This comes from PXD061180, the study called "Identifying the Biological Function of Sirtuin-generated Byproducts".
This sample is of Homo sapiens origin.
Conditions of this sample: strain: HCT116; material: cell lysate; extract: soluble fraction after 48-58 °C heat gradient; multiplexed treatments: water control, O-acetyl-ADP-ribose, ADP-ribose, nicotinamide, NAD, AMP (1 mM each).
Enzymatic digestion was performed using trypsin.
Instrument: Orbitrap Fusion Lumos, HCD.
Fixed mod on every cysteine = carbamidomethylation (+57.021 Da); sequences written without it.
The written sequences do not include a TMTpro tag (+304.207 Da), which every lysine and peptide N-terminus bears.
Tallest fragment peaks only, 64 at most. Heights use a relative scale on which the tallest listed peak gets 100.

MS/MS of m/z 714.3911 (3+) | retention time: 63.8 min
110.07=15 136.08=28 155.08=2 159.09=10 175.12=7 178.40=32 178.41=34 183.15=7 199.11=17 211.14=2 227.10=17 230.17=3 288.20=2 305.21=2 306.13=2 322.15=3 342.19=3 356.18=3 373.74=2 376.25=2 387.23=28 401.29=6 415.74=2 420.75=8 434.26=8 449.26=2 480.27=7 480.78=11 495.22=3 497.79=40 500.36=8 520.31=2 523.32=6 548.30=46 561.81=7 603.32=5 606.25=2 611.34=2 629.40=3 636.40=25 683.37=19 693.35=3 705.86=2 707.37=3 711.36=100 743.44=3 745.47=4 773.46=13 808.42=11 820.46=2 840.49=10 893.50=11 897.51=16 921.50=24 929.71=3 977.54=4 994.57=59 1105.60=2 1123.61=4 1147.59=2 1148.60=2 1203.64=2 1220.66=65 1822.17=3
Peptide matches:
#1 ENYPIPEPGPNEVLLR | high, 99%
PTMs: only the fixed ones
Calculated mass: 2140.1489 Da
Explained intensity: 70%
Bonds covered: 15 of 15
Protein match: Sorbitol dehydrogenase (SORD, Q00796)
Taxon: Homo sapiens
Neutral mass: 2140.151 Da
Cleavage: one end was not made by the enzyme
Assigned peaks:
- b3, 711.36
- y11, 1220.66
- y9, 994.57
- b2, 548.30
- y9++, 497.79
- imm Y, 136.08
- b5, 921.50
- a3, 683.37
- PE internal, 227.10
- PE-CO internal, 199.11
- y8, 897.51
- b4, 808.42
- a5, 893.50
- y7, 840.49
- y4, 500.36
- y7++, 420.75
- b1, 434.26
- PI-CO internal, 183.15
- y1, 175.12
- y3, 401.29
- y9-NH3, 977.54
- y10, 1123.61
- PGPNE internal, 495.22
- y5, 629.40
- y6, 743.44
- b3-H2O, 693.35
- a2, 520.31
- b7 M+1, 1148.60
- y11-NH3, 1203.64
- y10-H2O, 1105.60
- b7, 1147.59
- y8++, 449.26
- y2, 288.20
- PI internal, 211.14
- PG internal, 155.08
- intact tag, 305.21